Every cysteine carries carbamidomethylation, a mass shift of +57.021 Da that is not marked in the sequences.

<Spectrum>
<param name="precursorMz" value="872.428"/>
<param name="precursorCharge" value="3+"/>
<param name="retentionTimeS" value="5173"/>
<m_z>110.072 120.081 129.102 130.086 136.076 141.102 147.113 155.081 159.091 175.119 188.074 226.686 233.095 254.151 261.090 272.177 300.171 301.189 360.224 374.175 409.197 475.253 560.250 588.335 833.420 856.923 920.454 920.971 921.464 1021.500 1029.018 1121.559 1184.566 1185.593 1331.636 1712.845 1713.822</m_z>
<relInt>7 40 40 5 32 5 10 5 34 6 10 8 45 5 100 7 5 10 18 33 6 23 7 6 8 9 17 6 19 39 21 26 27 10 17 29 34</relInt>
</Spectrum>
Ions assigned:
120.081,imm. F
129.102,y1-H2O
130.086,y1-NH3
136.076,imm. Y
147.113,y1
155.081,int(PG)
159.091,imm. W
233.095,a2
254.151,int(PGV)
261.090,b2
272.177,int(LW-CO)
300.171,int(LW)
360.224,y3
374.175,b3
475.253,y4
560.250,b4
588.335,y5
833.420,y7
856.923,y15 2+
920.454,y8
920.971,y16 2+
921.464,y8 M+1
1021.500,y9
1121.559,y19 2+
1184.566,y10
1331.636,y11
1712.845,y15
Peptide matches:
* MELWTNKPGVQFYTSNMLDNVK | 0.99
Mods: none | Monoisotopic mass: 2614.2560 Da | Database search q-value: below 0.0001 | Species: Solanum lycopersicum | Observed mass: 2614.262 Da | Residues the ladder does not order: M1-E2, T5-N6, P8-Q11, N16-M17, N20-V21

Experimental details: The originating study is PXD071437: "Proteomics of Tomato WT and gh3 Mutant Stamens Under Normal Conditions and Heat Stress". The sample was sourced from Solanum lycopersicum. Proteomes of tomato Micro-Tom wild type and gh3 mutant stamens are compared. Stamens from 10 mm buds were sampled under normal conditions and after 5 days of heat stress. The design tests genotype and heat effects. Sample conditions: strain: Micro-Tom; material: stamens from 10 mm floral buds. For digestion, trypsin was used. The experiment used Q Exactive as its mass spectrometer.